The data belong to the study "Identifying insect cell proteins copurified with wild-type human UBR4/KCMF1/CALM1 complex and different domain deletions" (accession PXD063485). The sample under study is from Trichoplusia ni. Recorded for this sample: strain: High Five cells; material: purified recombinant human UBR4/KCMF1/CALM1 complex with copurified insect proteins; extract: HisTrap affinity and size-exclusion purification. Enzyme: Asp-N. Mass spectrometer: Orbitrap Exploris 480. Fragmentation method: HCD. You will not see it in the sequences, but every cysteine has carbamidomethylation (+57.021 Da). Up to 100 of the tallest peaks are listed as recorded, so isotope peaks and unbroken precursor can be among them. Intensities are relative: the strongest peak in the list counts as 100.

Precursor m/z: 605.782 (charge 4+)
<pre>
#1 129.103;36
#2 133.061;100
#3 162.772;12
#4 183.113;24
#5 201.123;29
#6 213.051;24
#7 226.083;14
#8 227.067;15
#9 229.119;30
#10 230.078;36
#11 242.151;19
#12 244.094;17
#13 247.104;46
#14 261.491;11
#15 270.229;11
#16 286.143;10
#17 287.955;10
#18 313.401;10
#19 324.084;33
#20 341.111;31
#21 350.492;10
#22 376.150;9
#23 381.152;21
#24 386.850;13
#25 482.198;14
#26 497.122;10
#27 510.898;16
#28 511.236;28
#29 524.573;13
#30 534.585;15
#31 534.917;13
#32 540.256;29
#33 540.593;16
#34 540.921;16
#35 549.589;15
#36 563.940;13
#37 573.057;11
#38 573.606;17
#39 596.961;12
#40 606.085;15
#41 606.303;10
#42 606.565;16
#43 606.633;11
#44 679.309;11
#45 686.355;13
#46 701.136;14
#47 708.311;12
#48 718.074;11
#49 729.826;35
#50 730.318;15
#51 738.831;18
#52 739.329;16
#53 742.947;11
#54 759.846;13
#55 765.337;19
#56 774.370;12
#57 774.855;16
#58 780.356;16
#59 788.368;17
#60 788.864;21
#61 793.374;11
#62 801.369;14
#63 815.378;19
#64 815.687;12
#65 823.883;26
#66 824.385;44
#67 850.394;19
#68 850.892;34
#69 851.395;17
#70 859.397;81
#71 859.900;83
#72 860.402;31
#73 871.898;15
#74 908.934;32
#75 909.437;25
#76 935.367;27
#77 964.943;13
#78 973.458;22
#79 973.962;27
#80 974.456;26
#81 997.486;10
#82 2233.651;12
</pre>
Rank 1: DQHTNSDHKPTNTVAAVEVENN (firm)
Modified residues: none
Formula: C98H154N32O40
Theoretical neutral mass: 2419.1000 Da
Share of listed intensity explained: 61%
Backbone bonds with an ion: 13 of 21
Precursor neutral mass: 2419.099 Da
Cleavage: one end was not made by the enzyme
Order not shown by the fragments: D1-Q2, N5-H8, K9-T13
Assigned peaks: 133.06 y1+ +N | 247.10 y2+ +N | 376.15 y3+ +E | 774.37 y7+ | 244.09 b2+ +DQ | 381.15 b3+ +H | 482.20 b4+ +T | 935.37 b8+ | 738.83 b13++ | 788.37 b14++ +V | 823.88 b15++ +A | 549.59 b15+++ | 859.40 b16++ +A | 908.93 b17++ +V | 973.46 b18++ +E | 230.08 y2-NH3+ | 226.08 b2-H2O+ | 227.07 b2-NH3+ | 679.31 b12-H2O++ | 729.83 b13-H2O++ | 730.32 b13-NH3++ | 815.38 b15-NH3++ | 850.39 b16-H2O++ | 850.89 b16-NH3++ | 964.94 b18-NH3++ | 183.11 internal TV-H2O | 201.12 internal TV | 229.12 internal VE | 242.15 internal VAA | 739.33 b13++ isotope | 788.86 b14++ isotope | 824.39 b15++ isotope | 851.40 b16-NH3++ isotope | 859.90 b16++ isotope | 860.40 b16++ 2nd isotope | 909.44 b17++ isotope | 973.96 b18++ isotope | 974.46 b18++ 2nd isotope